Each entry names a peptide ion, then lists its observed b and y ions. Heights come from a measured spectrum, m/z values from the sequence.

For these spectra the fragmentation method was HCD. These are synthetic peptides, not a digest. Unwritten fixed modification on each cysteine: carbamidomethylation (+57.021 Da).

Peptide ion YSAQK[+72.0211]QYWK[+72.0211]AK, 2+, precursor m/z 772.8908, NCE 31
productMz: 147.113, RelativeIntensity: 100, label: y(1);
productMz: 218.150, RelativeIntensity: 57, label: y(2);
productMz: 251.103, RelativeIntensity: 55, label: b(2);
productMz: 322.140, RelativeIntensity: 2, label: b(3);
productMz: 384.208, RelativeIntensity: 20, label: y(5)++;
productMz: 389.690, RelativeIntensity: 7, label: b(6)++;
productMz: 418.266, RelativeIntensity: 90, label: y(3);
productMz: 450.198, RelativeIntensity: 20, label: b(4);
productMz: 548.295, RelativeIntensity: 20, label: y(7)++;
productMz: 604.345, RelativeIntensity: 71, label: y(4);
productMz: 612.325, RelativeIntensity: 15, label: y(8)++;
productMz: 647.843, RelativeIntensity: 3, label: y(9)++;
productMz: 650.314, RelativeIntensity: 8, label: b(5);
productMz: 767.409, RelativeIntensity: 94, label: y(5);
productMz: 778.373, RelativeIntensity: 4, label: b(6);
productMz: 895.467, RelativeIntensity: 81, label: y(6);
productMz: 941.436, RelativeIntensity: 1, label: b(7);
productMz: 1095.583, RelativeIntensity: 90, label: y(7);
productMz: 1127.516, RelativeIntensity: 14, label: b(8);
productMz: 1223.642, RelativeIntensity: 21, label: y(8);
productMz: 1294.679, RelativeIntensity: 12, label: y(9);
productMz: 1327.632, RelativeIntensity: 4, label: b(9);
productMz: 1381.711, RelativeIntensity: 1, label: y(10)

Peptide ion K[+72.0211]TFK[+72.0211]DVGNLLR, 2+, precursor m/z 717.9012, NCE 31
productMz: 175.119, RelativeIntensity: 39, label: y(1);
productMz: 288.203, RelativeIntensity: 17, label: y(2);
productMz: 302.171, RelativeIntensity: 45, label: b(2);
productMz: 401.287, RelativeIntensity: 9, label: y(3);
productMz: 432.229, RelativeIntensity: 5, label: b(6)++;
productMz: 449.239, RelativeIntensity: 31, label: b(3);
productMz: 493.785, RelativeIntensity: 6, label: y(8)++;
productMz: 515.330, RelativeIntensity: 9, label: y(4);
productMz: 567.319, RelativeIntensity: 12, label: y(9)++;
productMz: 572.352, RelativeIntensity: 56, label: y(5);
productMz: 617.843, RelativeIntensity: 2, label: y(10)++;
productMz: 649.356, RelativeIntensity: 6, label: b(4);
productMz: 671.420, RelativeIntensity: 56, label: y(6);
productMz: 764.383, RelativeIntensity: 8, label: b(5);
productMz: 786.447, RelativeIntensity: 100, label: y(7);
productMz: 863.451, RelativeIntensity: 3, label: b(6);
productMz: 920.472, RelativeIntensity: 1, label: b(7);
productMz: 986.563, RelativeIntensity: 63, label: y(8);
productMz: 1034.515, RelativeIntensity: 1, label: b(8);
productMz: 1133.631, RelativeIntensity: 88, label: y(9);
productMz: 1147.599, RelativeIntensity: 1, label: b(9);
productMz: 1234.679, RelativeIntensity: 36, label: y(10)

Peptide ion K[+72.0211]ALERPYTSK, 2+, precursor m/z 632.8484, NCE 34
productMz: 147.113, RelativeIntensity: 85, label: y(1);
productMz: 234.145, RelativeIntensity: 41, label: y(2);
productMz: 272.160, RelativeIntensity: 46, label: b(2);
productMz: 385.245, RelativeIntensity: 26, label: b(3);
productMz: 516.280, RelativeIntensity: 16, label: b(8)++;
productMz: 595.309, RelativeIntensity: 18, label: y(5);
productMz: 751.410, RelativeIntensity: 16, label: y(6);
productMz: 880.452, RelativeIntensity: 41, label: y(7);
productMz: 930.504, RelativeIntensity: 26, label: b(7);
productMz: 993.536, RelativeIntensity: 100, label: y(8);
productMz: 1031.552, RelativeIntensity: 33, label: b(8);
productMz: 1064.573, RelativeIntensity: 53, label: y(9);
productMz: 1118.584, RelativeIntensity: 24, label: b(9)